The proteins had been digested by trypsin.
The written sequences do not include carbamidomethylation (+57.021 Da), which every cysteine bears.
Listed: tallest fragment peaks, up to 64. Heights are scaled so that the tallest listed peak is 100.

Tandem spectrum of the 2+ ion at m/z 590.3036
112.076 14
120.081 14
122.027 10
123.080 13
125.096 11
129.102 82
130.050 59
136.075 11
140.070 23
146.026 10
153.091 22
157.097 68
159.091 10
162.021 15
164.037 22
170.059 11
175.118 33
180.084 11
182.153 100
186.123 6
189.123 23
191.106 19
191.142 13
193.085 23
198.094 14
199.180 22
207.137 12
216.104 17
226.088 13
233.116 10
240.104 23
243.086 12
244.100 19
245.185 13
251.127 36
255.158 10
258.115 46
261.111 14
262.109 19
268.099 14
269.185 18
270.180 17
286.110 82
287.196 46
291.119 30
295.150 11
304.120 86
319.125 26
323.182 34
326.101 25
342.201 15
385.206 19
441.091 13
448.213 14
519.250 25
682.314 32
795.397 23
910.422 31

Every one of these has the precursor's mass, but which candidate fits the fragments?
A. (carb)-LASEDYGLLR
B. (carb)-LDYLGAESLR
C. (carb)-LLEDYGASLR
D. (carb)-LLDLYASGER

The answer is (carb)-LLDLYASGER, option D. For the b and y ions, the match counts are 2 for A, 2 for B, 4 for C and 9 for D.

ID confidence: 85%
Peak annotations: 129.10: a1+, 136.08: imm. Y, 157.10: b1+, 175.12: y1+, 251.13: y5-H2O++, 270.18: b2+, 342.20: internal LDL, 385.21: b3+, 448.21: y4+, 519.25: y5+, 682.31: y6+, 795.40: y7+, 910.42: y8+